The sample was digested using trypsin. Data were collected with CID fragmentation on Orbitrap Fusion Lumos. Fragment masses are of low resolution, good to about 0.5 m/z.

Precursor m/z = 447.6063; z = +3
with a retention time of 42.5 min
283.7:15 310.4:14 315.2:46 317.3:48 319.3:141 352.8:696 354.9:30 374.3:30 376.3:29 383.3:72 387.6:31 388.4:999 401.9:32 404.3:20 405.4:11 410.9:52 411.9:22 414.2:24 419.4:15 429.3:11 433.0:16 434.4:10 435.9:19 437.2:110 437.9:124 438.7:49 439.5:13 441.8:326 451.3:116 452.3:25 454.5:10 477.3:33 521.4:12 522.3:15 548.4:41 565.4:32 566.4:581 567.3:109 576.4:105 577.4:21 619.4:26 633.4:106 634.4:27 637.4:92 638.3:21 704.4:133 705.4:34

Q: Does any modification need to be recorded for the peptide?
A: Yes, list a TMTpro tag on the N-terminus and a TMTpro tag on K8.

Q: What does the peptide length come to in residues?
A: Residues: 8.

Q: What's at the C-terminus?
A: Lysine, i.e. K.

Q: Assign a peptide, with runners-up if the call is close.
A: [TMTpro]-TAVGAADK[TMTpro], probability 0.99

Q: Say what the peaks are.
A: 451.3 -> y1 +K[TMTpro] | 566.4 -> y2 +D | 637.4 -> y3 +A | 319.3 -> y3^2 | 354.9 -> y4^2 +A | 383.3 -> y5^2 +G | 477.3 -> b2 +[TMTpro]-TA | 576.4 -> b3 +V | 633.4 -> b4 +G | 317.3 -> b4^2 | 704.4 -> b5 +A | 352.8 -> b5^2 | 388.4 -> b6^2 +A | 619.4 -> y3-18 | 441.8 -> prec-18^3 | 452.3 -> y1 iso1 | 567.3 -> y2 iso1 | 577.4 -> b3 iso1 | 634.4 -> b4 iso1 | 638.3 -> y3 iso1 | 705.4 -> b5 iso1

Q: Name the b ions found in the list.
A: b2, b3, b4, b5 and b6.

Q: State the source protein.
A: Histone H1 (His1, P02255), residues 157 to 164; it is shared, with other genes numbering 5.

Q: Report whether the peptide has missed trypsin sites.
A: Count: 0.